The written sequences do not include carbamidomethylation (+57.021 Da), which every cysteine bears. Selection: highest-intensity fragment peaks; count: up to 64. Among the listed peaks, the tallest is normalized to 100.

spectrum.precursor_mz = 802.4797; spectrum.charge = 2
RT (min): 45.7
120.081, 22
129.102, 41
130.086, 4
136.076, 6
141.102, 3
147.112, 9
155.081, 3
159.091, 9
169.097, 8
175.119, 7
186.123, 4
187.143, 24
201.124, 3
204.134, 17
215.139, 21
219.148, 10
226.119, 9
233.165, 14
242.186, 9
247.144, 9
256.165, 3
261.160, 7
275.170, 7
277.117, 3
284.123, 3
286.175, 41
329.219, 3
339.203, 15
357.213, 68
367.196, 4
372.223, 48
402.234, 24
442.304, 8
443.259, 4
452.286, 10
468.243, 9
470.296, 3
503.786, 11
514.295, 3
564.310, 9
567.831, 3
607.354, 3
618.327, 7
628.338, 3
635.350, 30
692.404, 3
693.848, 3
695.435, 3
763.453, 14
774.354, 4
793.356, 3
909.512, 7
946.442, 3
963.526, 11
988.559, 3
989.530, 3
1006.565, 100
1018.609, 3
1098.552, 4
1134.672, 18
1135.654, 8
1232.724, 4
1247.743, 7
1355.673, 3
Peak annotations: 147.112 -> y1 +K; 204.134 -> y2 +G; 275.170 -> y3 +A; 372.223 -> y4 +P; 443.259 -> y5 +A; 514.295 -> y6 +A; 628.338 -> y7 +N; 909.512 -> y10 +PLA; 1006.565 -> y11 +P; 503.786 -> y11²⁺; 1134.672 -> y12 +K; 567.831 -> y12²⁺; 1247.743 -> y13 +I; 215.139 -> b2 +TI; 286.175 -> b3 +A; 357.213 -> b4 +A; 470.296 -> b5 +I; 695.435 -> b7 +KP; 1232.724 -> b13; 129.102 -> y1-H2O; 130.086 -> y1-NH3; 186.123 -> y2-H2O; 989.530 -> y11-NH3; 339.203 -> b4-H2O; 452.286 -> b5-H2O; 692.404 -> b15-NH3²⁺; 187.143 -> a2; 329.219 -> a4; 442.304 -> a5; 141.102 -> internal AP-CO; 169.097 -> internal AP; 226.119 -> internal PAG; 242.186 -> internal IK; 256.165 -> internal IAA; 564.310 -> internal PPLANA
Match: TIAAIKPPLANAAPAGK
ID confidence: 99%
Modifications: none
Chemical formula: C73H126N20O20
Calculated monoisotopic mass: 1602.9457 Da
Intensity explained: 70%
Backbone bonds with an ion: 13 of 16
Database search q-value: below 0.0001
Protein: Pyruvate carboxylase (PANT1444_LOCUS3709, A0A7S0HFK9)
Position in protein: 540-556
Neutral mass: 1602.945 Da
Order taken from the database: T1-I2, P8-A10

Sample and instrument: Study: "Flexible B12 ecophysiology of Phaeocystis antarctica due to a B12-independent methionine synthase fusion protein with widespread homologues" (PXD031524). The origin of the sample is Phaeocystis antarctica. The digest was prepared with trypsin. The measurements were made on Q Exactive.